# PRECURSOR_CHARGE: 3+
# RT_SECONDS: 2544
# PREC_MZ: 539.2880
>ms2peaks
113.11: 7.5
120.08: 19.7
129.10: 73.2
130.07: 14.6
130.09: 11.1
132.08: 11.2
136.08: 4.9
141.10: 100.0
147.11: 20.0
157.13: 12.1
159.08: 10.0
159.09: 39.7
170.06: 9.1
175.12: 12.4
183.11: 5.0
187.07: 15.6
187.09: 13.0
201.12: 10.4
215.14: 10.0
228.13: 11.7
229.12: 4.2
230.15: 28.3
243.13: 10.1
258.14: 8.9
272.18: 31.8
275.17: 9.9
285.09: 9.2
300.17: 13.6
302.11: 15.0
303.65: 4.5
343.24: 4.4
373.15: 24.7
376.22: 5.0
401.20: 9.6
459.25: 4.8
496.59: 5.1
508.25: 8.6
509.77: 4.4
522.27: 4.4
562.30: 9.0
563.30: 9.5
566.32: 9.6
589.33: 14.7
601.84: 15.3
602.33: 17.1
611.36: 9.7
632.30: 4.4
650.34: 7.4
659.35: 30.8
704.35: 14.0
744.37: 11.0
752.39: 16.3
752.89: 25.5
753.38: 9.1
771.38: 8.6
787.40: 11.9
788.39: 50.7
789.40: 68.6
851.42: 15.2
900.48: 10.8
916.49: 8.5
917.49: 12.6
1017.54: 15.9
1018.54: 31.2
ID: IWDAITKPEWTQK (confidence 99%)
Monoisotopic mass: 1614.8406 Da
Mass error: +1.0 ppm
From protein: Activator of Hsp90 ATPase homologue 1/2-like C-terminal domain-containing protein (RAM_05885, A0A9R0U6J3)
Location: 19-31
Taxon: Amycolatopsis mediterranei
Identified fragments:
mz,ion
147.11,y1
275.17,y2
376.22,y3
562.30,y4
788.39,y6
916.49,y7
1017.54,y8
300.17,b2
129.10,y1-H2O
130.09,y1-NH3
258.14,y2-NH3
272.18,a2
343.24,internal ITK
373.15,internal WDA
401.20,internal DAIT
159.09,imm W

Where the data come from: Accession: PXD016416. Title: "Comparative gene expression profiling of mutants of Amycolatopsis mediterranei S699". The sample analysed here came from Amycolatopsis mediterranei S699. Experimental condition: material: cells. The digest was prepared with trypsin. The instrument was Q Exactive.